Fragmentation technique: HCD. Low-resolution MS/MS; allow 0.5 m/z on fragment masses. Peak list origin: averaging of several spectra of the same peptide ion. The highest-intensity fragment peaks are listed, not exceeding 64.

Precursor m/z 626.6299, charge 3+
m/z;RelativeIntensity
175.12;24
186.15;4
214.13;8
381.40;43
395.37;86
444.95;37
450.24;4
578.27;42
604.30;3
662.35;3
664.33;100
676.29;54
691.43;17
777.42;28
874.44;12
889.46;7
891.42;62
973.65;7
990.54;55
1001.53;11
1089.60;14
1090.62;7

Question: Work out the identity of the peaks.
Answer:
m/z 664.33: y6
m/z 395.37: b7++
m/z 891.42: y8
m/z 990.54: y9
m/z 676.29: b6
m/z 578.27: b6-H3PO4
m/z 444.95: b8++
m/z 777.42: y7
m/z 175.12: y1
m/z 691.43: b7-H3PO4
m/z 1089.60: y10
m/z 874.44: y8-NH3
m/z 1090.62: y10 13C
m/z 889.46: b9-H3PO4
m/z 186.15: b2

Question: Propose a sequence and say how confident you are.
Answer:
- KGS(ph)ADHLVVNIGSESER (confidence 99%)

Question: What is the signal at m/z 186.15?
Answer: m/z 186.15 corresponds to b2, i.e. the first 2 residues (KG), charge 1+.

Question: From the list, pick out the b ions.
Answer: b2, b6, b7 and b8.

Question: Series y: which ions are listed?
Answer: y1, y6, y7, y8, y9 and y10.